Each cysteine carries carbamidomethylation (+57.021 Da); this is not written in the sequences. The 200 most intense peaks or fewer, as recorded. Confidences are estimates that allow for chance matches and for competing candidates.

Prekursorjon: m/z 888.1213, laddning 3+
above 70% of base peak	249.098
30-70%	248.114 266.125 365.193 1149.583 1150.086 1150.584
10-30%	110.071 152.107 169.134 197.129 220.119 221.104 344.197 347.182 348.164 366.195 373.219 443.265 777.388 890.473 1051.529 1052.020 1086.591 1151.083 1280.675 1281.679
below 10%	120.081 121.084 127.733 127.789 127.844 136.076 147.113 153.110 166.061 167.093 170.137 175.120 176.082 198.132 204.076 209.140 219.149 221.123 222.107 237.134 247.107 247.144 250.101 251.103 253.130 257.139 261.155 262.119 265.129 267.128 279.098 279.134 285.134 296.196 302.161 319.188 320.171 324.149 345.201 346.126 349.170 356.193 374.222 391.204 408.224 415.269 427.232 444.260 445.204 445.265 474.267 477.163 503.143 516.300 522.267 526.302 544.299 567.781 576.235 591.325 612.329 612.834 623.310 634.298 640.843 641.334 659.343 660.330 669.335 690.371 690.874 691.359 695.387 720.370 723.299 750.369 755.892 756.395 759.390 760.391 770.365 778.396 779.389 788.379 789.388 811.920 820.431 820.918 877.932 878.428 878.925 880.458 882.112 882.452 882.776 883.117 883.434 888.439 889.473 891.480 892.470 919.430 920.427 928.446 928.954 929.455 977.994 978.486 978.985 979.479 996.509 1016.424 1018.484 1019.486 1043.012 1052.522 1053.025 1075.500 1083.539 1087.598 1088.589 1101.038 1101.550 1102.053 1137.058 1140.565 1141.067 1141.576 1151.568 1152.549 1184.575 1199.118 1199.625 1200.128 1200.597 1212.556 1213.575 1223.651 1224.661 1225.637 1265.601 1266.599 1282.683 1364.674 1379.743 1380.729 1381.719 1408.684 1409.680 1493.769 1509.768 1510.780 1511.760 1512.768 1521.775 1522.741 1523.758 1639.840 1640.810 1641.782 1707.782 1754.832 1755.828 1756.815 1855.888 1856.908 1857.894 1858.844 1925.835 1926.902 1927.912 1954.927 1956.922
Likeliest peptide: QHVPVFVTDEMVGHK(cr)LGEFAPTR (confidence 99%)
Modifications: crotonylation on K15
Chemical formula: C121H184N32O34S
Monoisotopic mass: 2661.3373 Da
Taxon: Escherichia coli
Observed mass: 2661.342 Da
Order not shown by the fragments: Q1-H2, P4-V5, P21-T22
Fragment ions: 175.120 y1 | 373.219 y3 | 444.260 y4 | 591.325 y5 | 720.370 y6 | 777.388 y7 | 890.473 y8 | 1086.591 y9 | 1223.651 y10 | 612.329 y10++ | 1280.675 y11 | 640.843 y11++ | 1379.743 y12 | 690.371 y12++ | 1510.780 y13 | 755.892 y13++ | 1639.840 y14 | 1754.832 y15 | 877.932 y15++ | 1855.888 y16 | 928.446 y16++ | 977.994 y17++ | 1051.529 y18++ | 1149.583 y20++ | 1199.118 y21++ | 266.125 b2 | 365.193 b3 | 356.193 y3-NH3 | 427.232 y4-NH3 | 759.390 y7-H2O | 1493.769 y13-NH3 | 1043.012 y18-NH3++ | 1140.565 y20-H2O++ | 248.114 b2-H2O | 249.098 b2-NH3 | 347.182 b3-H2O | 348.164 b3-NH3 | 691.359 b6-NH3 | 567.781 b10-H2O++ | 1265.601 b11-H2O | 1364.674 b12-H2O | 878.428 b15-NH3++ | 1101.550 b19-NH3++ | 1137.058 b20-NH3++ | 882.112 parent-H2O+++ | 882.452 parent-NH3+++ | 169.134 int(VP-CO) | 197.129 int(VP) | 209.140 int(HV-CO) | 219.149 int(VF-CO) | 237.134 int(HV) | 247.144 int(VF) | 296.196 int(VPV) | 344.197 int(PVF) | 346.126 int(TDE) | 443.265 int(VPVF) | 477.163 int(TDEM) | 659.343 int(PVFVTD) | 110.071 imm. H | 120.081 imm. F | 121.084 imm. F 13C | 170.137 int(VP-CO) 13C | 198.132 int(VP) 13C | 250.101 b2-NH3 13C | 251.103 b2-NH3 13C2 | 267.128 b2 13C | 345.201 int(PVF) 13C | 349.170 b3-NH3 13C | 366.195 b3 13C | 374.222 y3 13C | 445.265 y4 13C | 612.834 y10++ 13C | 690.874 y12++ 13C | 756.395 y13++ 13C | 760.391 y7-H2O 13C | 778.396 y7 13C | 878.925 b15-NH3++ 13C | 891.480 y8 13C | 928.954 y16++ 13C | 929.455 y16++ 13C2 | 1087.598 y9 13C | 1102.053 b19-NH3++ 13C | 1141.067 y20-H2O++ 13C | 1141.576 y20-H2O++ 13C2 | 1150.086 y20++ 13C | 1150.584 y20++ 13C2 | 1151.083 y20++ 13C3 | 1199.625 y21++ 13C | 1200.128 y21++ 13C2 | 1224.661 y10 13C | 1266.599 b11-H2O 13C | 1281.679 y11 13C | 1282.683 y11 13C2 | 1755.828 y15 13C

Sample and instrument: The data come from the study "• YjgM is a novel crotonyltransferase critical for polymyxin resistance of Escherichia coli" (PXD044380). The sample originates from Escherichia coli. Sample details: material: whole-cell protein; genotype: wild type; extract: crotonyl-lysine peptide enrichment. The protein sample was treated with trypsin for digestion. The measurements used Q Exactive as the mass spectrometer and HCD for fragmentation.